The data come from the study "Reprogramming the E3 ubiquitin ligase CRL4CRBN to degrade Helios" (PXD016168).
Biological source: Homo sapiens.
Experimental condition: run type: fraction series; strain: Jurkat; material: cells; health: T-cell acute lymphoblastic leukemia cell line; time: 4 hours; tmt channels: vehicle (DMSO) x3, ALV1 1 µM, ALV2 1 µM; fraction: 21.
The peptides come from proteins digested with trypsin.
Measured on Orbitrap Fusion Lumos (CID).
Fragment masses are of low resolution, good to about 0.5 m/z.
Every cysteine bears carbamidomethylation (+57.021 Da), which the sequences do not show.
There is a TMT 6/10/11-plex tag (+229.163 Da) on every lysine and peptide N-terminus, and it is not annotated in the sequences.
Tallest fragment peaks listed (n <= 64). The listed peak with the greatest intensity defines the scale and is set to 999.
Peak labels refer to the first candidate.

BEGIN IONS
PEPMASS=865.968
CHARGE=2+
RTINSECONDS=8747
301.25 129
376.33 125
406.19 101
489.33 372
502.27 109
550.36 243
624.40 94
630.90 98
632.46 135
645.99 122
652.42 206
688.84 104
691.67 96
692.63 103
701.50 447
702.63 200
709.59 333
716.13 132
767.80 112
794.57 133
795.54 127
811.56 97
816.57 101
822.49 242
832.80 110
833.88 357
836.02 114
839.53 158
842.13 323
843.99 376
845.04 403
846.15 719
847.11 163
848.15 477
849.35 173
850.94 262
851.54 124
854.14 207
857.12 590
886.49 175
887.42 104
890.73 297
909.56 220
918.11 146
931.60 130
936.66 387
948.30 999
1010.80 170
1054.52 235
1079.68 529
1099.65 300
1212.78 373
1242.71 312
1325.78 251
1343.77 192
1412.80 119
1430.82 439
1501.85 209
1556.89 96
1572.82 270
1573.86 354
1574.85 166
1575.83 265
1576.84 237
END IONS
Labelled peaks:
m/z 406.19: y4
m/z 632.46: y6 +LL
m/z 795.54: y7 +Y
m/z 909.56: y8 +N
m/z 1079.68: y10 +GL
m/z 1242.71: y11 +Y
m/z 1343.77: y12 +T
m/z 1430.82: y13 +S
m/z 716.13: y13(2+)
m/z 301.25: b1 +A
m/z 489.33: b3 +ST
m/z 652.42: b4 +Y
m/z 709.59: b5 +G
m/z 822.49: b6 +L
m/z 936.66: b7 +N
m/z 1099.65: b8 +Y
m/z 1212.78: b9 +L
m/z 1325.78: b10 +L
m/z 1412.80: b11 +S
m/z 1556.89: b13 +GS
m/z 502.27: y5-17
m/z 624.40: a4
m/z 794.57: a6
m/z 857.12: prec-18(2+)
Peptide: ASTYGLNYLLSGSR
Assignment confidence: 0.99
Runners-up: nothing close
Formula: C74[13C]4H124N19[15N]O24; Theoretical neutral mass: 1729.9202 Da; Protein's organism: Homo sapiens; Measured neutral mass: 1729.921 Da; Order taken from the database: G12-S13